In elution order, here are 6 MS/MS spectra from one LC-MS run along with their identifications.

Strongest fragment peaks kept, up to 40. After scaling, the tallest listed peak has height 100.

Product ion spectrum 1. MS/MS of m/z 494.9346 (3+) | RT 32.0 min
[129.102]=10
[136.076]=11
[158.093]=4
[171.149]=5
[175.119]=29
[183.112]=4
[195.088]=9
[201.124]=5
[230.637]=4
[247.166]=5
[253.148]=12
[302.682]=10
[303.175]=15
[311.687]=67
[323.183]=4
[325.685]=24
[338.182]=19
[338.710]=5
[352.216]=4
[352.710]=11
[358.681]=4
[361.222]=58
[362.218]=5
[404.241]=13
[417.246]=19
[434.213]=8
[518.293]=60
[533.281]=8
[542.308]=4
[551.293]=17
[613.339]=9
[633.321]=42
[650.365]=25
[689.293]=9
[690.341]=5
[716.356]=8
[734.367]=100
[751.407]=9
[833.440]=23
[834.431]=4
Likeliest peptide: HGKVEVVTDTIER
P(correct): 0.99
Molecular formula: C63H107N19O22 | Explained intensity: 59% | Protein match: FAD-containing monooxygenase EthA (ethA, P9WNF9) | Neutral mass: 1481.782 Da
Matched peaks: 158.093 -> y1-NH3; 175.119 -> y1; 183.112 -> internal VT-H2O; 195.088 -> b2; 201.124 -> internal VT; 323.183 -> b3; 325.685 -> b6 2+; 358.681 -> y6-H2O 2+; 404.241 -> b4-H2O; 417.246 -> y3; 518.293 -> y4; 533.281 -> b5-H2O; 551.293 -> b5; 633.321 -> y5; 650.365 -> b6; 716.356 -> y6-H2O; 734.367 -> y6; 833.440 -> y7; 834.431 -> y7 M+1

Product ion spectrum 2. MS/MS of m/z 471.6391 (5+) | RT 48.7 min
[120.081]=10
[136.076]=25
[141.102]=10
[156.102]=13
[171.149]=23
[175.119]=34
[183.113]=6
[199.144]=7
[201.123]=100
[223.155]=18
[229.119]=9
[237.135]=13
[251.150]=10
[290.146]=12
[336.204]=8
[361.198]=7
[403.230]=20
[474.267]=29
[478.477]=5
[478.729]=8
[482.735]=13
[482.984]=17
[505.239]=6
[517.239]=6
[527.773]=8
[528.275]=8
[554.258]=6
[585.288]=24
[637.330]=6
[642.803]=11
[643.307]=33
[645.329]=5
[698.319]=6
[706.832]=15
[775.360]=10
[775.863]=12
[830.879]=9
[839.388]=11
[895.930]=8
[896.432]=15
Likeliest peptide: DIVVHIQHQDDRNFYALDR
P(correct): 0.99
Molecular formula: C103H156N32O32 | Explained intensity: 84% | Neutral mass: 2353.159 Da
Matched peaks: 120.081 -> imm F; 136.076 -> imm Y; 171.149 -> internal VV-CO; 175.119 -> y1; 199.144 -> internal VV; 201.123 -> a2; 223.155 -> internal HI-CO; 229.119 -> b2; 237.135 -> internal VH; 251.150 -> internal HI; 290.146 -> y2; 336.204 -> internal VVH; 403.230 -> y3; 474.267 -> y4; 517.239 -> y12 3+; 527.773 -> y8 2+; 528.275 -> y8 2+ M+1; 585.288 -> y9 2+; 637.330 -> y5; 642.803 -> y10 2+; 643.307 -> y15 3+; 698.319 -> y11-NH3 2+; 706.832 -> y11 2+; 775.360 -> y12 2+; 775.863 -> y12 2+ M+1; 830.879 -> y13-NH3 2+; 839.388 -> y13 2+; 895.930 -> y14 2+; 896.432 -> y14 2+ M+1

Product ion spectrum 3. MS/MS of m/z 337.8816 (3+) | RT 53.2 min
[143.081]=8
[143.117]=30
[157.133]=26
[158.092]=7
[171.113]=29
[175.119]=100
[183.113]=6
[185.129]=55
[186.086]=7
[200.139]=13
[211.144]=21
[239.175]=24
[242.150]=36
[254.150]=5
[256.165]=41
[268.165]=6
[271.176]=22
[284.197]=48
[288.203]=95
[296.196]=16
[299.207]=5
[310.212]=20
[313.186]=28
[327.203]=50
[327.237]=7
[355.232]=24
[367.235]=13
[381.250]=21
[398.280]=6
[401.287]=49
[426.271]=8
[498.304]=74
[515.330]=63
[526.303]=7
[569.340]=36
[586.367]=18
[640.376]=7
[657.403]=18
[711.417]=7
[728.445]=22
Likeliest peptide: LAVAAANLLR
P(correct): 0.99
Molecular formula: C45H82N14O12 | Explained intensity: 77% | Protein match: Large ribosomal subunit protein uL13 (rplM, P9WHE1) | Neutral mass: 1010.623 Da
Matched peaks: 143.081 -> internal AA; 143.117 -> internal AV-CO; 157.133 -> a2; 158.092 -> y1-NH3; 171.113 -> internal AV; 175.119 -> y1; 185.129 -> b2; 186.086 -> internal AN; 242.150 -> internal AVA; 271.176 -> y2-NH3; 284.197 -> b3; 288.203 -> y2; 313.186 -> internal AVAA; 327.237 -> a4; 355.232 -> b4; 398.280 -> a5; 401.287 -> y3; 426.271 -> b5; 498.304 -> y4-NH3; 515.330 -> y4; 569.340 -> y5-NH3; 586.367 -> y5; 640.376 -> y6-NH3; 657.403 -> y6; 711.417 -> y7-NH3; 728.445 -> y7

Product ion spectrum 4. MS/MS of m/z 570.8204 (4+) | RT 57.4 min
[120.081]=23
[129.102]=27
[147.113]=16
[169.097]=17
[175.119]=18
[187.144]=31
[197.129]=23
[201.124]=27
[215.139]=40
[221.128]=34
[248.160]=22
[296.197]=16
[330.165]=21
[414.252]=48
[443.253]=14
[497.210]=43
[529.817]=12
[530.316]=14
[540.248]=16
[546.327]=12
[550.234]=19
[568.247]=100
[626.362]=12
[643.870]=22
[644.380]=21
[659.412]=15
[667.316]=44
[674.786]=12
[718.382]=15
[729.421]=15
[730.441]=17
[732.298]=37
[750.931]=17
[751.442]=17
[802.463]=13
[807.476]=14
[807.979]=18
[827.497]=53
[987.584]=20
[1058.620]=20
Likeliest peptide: HSGTNAVLTLDIAGKEQLALTK
P(correct): 0.90
Molecular formula: C99H170N28O33 | Explained intensity: 52% | Protein match: Large ribosomal subunit protein bL25 (rplY, P9WHB5) | Neutral mass: 2279.252 Da
Matched peaks: 129.102 -> y1-H2O; 147.113 -> y1; 248.160 -> y2; 330.165 -> internal TLD; 443.253 -> internal LTLD; 497.210 -> b5; 529.817 -> y10 2+; 530.316 -> y10 2+ M+1; 540.248 -> a6; 550.234 -> b6-H2O; 568.247 -> b6; 643.870 -> y12 2+; 644.380 -> y12 2+ M+1; 667.316 -> b7; 750.931 -> y14 2+; 751.442 -> y14 2+ M+1; 802.463 -> y7; 807.476 -> y15 2+; 807.979 -> y15 2+ M+1; 987.584 -> y9; 1058.620 -> y10

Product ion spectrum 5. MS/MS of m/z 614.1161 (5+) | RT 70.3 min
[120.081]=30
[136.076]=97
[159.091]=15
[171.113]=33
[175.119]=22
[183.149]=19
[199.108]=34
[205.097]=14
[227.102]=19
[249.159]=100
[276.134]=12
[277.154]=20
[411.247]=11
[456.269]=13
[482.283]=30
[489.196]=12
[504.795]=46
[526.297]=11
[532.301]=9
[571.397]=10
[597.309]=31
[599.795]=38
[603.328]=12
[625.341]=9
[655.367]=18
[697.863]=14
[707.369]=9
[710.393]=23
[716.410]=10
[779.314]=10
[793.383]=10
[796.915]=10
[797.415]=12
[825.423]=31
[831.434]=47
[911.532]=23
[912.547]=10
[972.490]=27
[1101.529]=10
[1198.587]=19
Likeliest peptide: YLPTPLGLHHPIWVEDPEFDLDAHVR
P(correct): 0.90
Molecular formula: C144H208N36O39 | Explained intensity: 68% | Protein match: Putative diacyglycerol O-acyltransferase Rv3087 (Rv3087, P9WKB1) | Neutral mass: 3065.544 Da
Matched peaks: 120.081 -> imm F; 136.076 -> imm Y; 159.091 -> imm W; 171.113 -> internal LG; 175.119 -> y1; 199.108 -> internal PT; 227.102 -> internal PE; 249.159 -> a2; 277.154 -> b2; 411.247 -> y3; 482.283 -> y4; 489.196 -> internal DPEF; 597.309 -> y5; 599.795 -> y10 2+; 625.341 -> internal PIWVE; 655.367 -> internal PLGLHH; 710.393 -> y6; 825.423 -> y7; 972.490 -> y8; 1101.529 -> y9; 1198.587 -> y10
Probable second peptide in the scan: RIDFALDPPAGDIGLLR, 3+, precursor 613.68. Ions: 571.397 -> y5; 603.328 -> b5; 716.410 -> b6; 831.434 -> b7; 911.532 -> y9

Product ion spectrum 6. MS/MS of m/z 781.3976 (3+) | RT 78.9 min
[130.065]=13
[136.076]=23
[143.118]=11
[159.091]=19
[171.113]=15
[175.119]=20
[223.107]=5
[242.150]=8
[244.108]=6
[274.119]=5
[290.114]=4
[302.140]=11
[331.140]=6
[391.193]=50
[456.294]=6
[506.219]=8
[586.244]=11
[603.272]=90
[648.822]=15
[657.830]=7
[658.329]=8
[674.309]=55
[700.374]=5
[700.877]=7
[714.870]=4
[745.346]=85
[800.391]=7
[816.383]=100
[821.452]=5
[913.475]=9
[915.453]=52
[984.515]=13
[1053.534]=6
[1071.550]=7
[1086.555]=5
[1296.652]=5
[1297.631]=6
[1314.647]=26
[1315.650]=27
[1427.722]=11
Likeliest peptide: YSGLLEHLASWGIVAAAPDSER
P(correct): 0.99
Molecular formula: C105H160N28O33 | Explained intensity: 93% | Protein match: Alpha/beta hydrolase (A4S10_03592, A0A045IU89) | Neutral mass: 2341.171 Da
Matched peaks: 136.076 -> imm Y; 143.118 -> internal GL-CO; 159.091 -> imm W; 171.113 -> internal GL; 175.119 -> y1; 223.107 -> a2; 242.150 -> internal VAA; 244.108 -> internal WG; 274.119 -> internal SW; 290.114 -> b3-H2O; 302.140 -> y5 2+; 331.140 -> internal SWG; 391.193 -> y3; 506.219 -> y4; 586.244 -> y5-NH3; 603.272 -> y5; 648.822 -> b12-H2O 2+; 657.830 -> b12 2+; 658.329 -> b12 2+ M+1; 674.309 -> y6; 745.346 -> y7; 800.391 -> b7; 816.383 -> y8; 913.475 -> b8; 915.453 -> y9; 984.515 -> b9; 1053.534 -> b10-H2O; 1071.550 -> b10; 1314.647 -> b12; 1315.650 -> b12 M+1; 1427.722 -> b13

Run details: The sample was taken from Mycobacterium tuberculosis TBR27. Membrane fractions pelleted, SDS-PAGE short run, in-gel trypsin digestion; nanoLC on C18 column, 150 min gradient, Q Exactive DDA, HCD. Recorded for this sample: material: inner membrane domain fraction; medium: Middlebrook 7H9 with OADC. Digestion protease: trypsin. The measurements were made on Q Exactive.